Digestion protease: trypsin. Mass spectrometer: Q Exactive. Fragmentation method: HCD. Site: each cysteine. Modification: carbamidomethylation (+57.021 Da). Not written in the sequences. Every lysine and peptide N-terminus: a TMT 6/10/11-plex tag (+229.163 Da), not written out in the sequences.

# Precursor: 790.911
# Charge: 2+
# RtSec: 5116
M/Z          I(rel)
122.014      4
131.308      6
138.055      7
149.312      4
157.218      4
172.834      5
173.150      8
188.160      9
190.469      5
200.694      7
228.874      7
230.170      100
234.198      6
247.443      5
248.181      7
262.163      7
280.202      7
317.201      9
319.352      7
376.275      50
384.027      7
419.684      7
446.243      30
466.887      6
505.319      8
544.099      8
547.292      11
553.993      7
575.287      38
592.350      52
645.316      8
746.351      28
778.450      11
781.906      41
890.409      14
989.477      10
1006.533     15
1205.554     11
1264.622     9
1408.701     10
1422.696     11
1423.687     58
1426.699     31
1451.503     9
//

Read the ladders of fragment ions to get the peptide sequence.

The precursor ion at m/z 790.911 carries charge 2+, so its neutral mass is 1579.807 Da.

y-ion series, C-terminus onward, starting at 19.018 (water plus a proton):
y1 376.275: +357.257 = K(+229.16)
y2 505.319: +129.044 = E
y3 592.350: +87.031 = S
y5 778.450: +186.100 = a mass that would fit S + V
y? 1006.533: +228.083 = a mass that would fit M + P, or N + N
y? 1264.622: +258.089 = tentatively E + E
Last y ion to whole peptide (MH+): 316.19 = S with the terminal +229.16

The b series is read from the N-terminus and starts from a proton (1.007):
b1 317.201: +316.194 = S with the terminal +229.16
b2 446.243: +129.042 = E
b3 575.287: +129.044 = E
b5 746.351: +171.064 = a mass that would fit G + N
b7 890.409: +144.058 = a mass that would fit G + S
b8 989.477: +99.068 = V
b10 1205.554: +216.077 = a mass that would fit D + T, or E + S
(MH+ - H2O) less the final b ion: 357.25 = K(+229.16)

Given the precursor mass, the b ion at 746.351 and the y ion at 778.450 break bonds that are 57.02 apart: G
Given the precursor mass, the b ion at 890.409 and the y ion at 778.450 break bonds that are 87.04 apart: S

These steps get as far as SEE[171.064 Da]GSVSEK, leaving the gaps open.

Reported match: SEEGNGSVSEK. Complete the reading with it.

171.064 Da is GN, whose residues add up to 171.064.
The whole peptide comes to 1579.810 Da, against 1579.807 measured.

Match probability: 0.99
Peak labels:
  230.170 intact tag
  592.350 y3
  376.275 y1
  781.906 parent-H2O^2
  575.287 b3
  446.243 b2
  746.351 b5
  1006.533 y8
  890.409 b7
  1205.554 b10
  778.450 y5
  547.292 a3
  989.477 b8
  1264.622 y10
  317.201 b1
  505.319 y2